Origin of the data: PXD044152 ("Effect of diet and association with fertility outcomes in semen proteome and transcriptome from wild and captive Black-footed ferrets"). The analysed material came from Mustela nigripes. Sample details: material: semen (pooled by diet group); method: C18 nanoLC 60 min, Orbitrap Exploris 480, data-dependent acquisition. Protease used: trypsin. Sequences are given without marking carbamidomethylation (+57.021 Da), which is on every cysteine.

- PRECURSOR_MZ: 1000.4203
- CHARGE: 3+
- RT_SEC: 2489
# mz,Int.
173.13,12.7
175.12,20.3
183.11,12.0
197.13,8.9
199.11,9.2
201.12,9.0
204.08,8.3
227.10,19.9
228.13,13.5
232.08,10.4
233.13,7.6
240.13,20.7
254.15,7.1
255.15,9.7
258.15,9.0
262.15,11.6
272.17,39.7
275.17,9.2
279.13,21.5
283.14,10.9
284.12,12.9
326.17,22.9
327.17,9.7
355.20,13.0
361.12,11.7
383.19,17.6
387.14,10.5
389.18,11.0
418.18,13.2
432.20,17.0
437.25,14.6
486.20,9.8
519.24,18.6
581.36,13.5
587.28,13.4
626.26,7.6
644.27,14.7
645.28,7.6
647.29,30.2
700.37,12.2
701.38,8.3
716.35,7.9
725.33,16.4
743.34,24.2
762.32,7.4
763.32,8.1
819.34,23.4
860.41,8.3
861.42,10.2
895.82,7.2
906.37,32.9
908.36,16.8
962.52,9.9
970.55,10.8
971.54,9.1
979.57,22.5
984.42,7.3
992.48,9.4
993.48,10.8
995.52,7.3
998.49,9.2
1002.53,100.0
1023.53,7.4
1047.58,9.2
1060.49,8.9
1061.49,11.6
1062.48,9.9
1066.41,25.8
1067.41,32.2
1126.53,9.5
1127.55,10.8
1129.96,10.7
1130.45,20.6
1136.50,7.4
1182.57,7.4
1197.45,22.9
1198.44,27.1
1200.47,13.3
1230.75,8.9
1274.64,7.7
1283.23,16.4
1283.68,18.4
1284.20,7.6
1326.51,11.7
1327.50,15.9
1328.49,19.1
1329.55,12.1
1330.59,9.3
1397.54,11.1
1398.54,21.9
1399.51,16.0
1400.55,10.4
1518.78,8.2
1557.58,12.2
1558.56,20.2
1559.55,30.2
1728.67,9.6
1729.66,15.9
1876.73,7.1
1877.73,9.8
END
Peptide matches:
* ASVCPEVPEGVFGICAEMCSGDQSCPR - 0.99
Calculated mass: 2998.2388 Da
Precursor error: +0.1 ppm
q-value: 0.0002
Precursor neutral mass: 2998.239 Da
Stretches of unproven order: A1-V3, P5-E6, P8-C15
What each peak is: 175.12 y1, 272.17 y2, 432.20 y3, 519.24 y4, 647.29 y5, 762.32 y6, 819.34 y7, 906.37 y8, 1066.41 y9, 1197.45 y10, 1326.51 y11, 1397.54 y12, 258.15 b3, 418.18 b4, 644.27 b6, 743.34 b7, 255.15 y2-NH3, 240.13 b3-H2O, 626.26 b6-H2O, 725.33 b7-H2O, 284.12 PEG internal, 326.17 PEV internal, 361.12 CAE internal, 387.14 CPE internal, 486.20 VCPE internal, 587.28 PEGVFG internal, 1067.41 y9 iso1, 1198.44 y10 iso1